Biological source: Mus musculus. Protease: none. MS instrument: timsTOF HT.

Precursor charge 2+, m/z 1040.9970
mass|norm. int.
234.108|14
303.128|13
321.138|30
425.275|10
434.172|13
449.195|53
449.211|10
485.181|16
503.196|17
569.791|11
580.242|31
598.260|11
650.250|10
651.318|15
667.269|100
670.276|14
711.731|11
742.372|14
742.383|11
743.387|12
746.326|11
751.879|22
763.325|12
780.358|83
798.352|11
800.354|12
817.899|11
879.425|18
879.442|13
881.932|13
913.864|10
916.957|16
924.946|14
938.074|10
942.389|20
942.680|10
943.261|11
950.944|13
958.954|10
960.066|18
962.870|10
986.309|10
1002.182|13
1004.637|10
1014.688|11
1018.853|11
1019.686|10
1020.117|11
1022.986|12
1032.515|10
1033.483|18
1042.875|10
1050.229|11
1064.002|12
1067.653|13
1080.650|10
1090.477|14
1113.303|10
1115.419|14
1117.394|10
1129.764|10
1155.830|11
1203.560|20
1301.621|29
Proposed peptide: FSEFMRQYLVLSMQSSQ
Match probability: 99%
Mods: none | Formula: C92H141N23O28S2 | Bonds covered: 8 of 16 | Protein: Prepronociceptin (Pnoc, Q64387) | Order not fixed by the main ion series: F1-R6, Q7-L9, S16-Q17
Peak annotations: 234.108 y2, 321.138 y3, 449.195 y4, 580.242 y5, 667.269 y6, 780.358 y7, 879.425 y8, 798.352 b6, 1301.621 b10, 651.318 b10(2+), 303.128 y3-H2O, 650.250 y6-NH3, 763.325 y7-NH3, 742.372 b12-H2O(2+), 958.954 b16-H2O(2+), 434.172 internal-SMQS